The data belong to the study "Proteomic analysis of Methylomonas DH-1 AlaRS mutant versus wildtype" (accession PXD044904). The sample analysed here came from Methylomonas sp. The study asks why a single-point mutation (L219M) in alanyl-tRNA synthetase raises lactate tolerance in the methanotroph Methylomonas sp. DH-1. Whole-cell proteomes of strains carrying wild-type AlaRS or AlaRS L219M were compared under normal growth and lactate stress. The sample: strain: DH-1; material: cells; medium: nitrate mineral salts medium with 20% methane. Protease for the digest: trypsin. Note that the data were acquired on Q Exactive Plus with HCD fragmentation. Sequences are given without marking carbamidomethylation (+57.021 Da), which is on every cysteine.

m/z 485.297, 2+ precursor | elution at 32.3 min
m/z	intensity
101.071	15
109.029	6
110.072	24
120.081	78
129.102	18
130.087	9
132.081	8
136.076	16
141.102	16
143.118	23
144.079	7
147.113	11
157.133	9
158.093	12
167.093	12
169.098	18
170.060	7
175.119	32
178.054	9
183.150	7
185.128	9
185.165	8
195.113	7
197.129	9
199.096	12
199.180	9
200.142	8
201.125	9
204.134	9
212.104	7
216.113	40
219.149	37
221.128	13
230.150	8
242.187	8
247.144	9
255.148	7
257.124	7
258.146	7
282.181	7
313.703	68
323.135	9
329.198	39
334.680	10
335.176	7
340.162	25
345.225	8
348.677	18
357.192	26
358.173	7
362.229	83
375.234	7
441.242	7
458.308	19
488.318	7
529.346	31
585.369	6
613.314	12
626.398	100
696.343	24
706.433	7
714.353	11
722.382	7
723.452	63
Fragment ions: {"y1": 175.119, "y3": 345.225, "y4": 458.308, "y5": 529.346, "y6": 626.398, "y6^2+": 313.703, "y7": 723.452, "y7^2+": 362.229, "b2": 247.144, "y1-17": 158.093, "a2": 219.149, "internal PA-28": 141.102, "internal AL-28": 157.133, "internal PA": 169.098, "internal AL": 185.128, "internal PP": 195.113, "internal PAL": 282.181, "imm F": 120.081}
Candidates, best first:
1. VFPPALLGR (0.99)
Mods: none | Share of listed intensity explained: 52% | Backbone bonds with an ion: 6 of 8 | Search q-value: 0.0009 | Order not shown by the fragments: V1-F2, L7-G8